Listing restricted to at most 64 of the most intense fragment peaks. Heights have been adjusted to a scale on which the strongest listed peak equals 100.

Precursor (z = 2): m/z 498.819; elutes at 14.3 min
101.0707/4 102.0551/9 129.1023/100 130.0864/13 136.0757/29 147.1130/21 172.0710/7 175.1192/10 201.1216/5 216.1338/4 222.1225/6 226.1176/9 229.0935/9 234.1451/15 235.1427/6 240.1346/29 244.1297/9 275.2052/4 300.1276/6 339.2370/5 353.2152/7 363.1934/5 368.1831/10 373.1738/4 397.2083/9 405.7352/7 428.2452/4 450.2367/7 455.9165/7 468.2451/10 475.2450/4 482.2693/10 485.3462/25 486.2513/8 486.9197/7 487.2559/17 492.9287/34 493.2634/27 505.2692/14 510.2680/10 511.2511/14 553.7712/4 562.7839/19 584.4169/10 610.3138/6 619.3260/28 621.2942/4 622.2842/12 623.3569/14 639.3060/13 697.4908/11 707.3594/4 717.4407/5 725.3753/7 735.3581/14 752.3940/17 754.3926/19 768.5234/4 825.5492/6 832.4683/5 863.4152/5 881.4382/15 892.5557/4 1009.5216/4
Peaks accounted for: y(1)+ +K 147.1130; y(2)+ +K 275.2052; y(4)+ +PL 485.3462; y(5)+ +V 584.4169; y(6)+ +L 697.4908; y(7)+ +A 768.5234; y(8)+ +G 825.5492; b(2)+ +NG 172.0710; b(3)+ +G 229.0935; b(4)+ +A 300.1276; y(1)-H2O+ 129.1023; y(1)-NH3+ 130.0864
Potential peptides:
  NGGALVPLKK (90%)
PTMs: none
Intensity explained: 28%
Observed mass: 995.623 Da
Residues the ladder does not order: N1-G2, P7-L8
Probably co-isolated: EKIDKELQNYSK, 3+, precursor 498.93. Ions: y(2)+ 234.1451; y(3)+ 397.2083; b(4)+ 486.2513; y(4)+ 511.2511; y(5)+ 639.3060; y(6)+ 752.3940; y(8)+ 1009.5216

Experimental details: Species listed for the study: Cellulophaga lytica and Pseudosulfitobacter pseudonitzschiae. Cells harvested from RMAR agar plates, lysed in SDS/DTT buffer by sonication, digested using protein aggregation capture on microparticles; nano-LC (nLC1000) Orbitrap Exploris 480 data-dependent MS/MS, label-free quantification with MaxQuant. Digest: trypsin. Data were collected with HCD fragmentation on Orbitrap Exploris 480.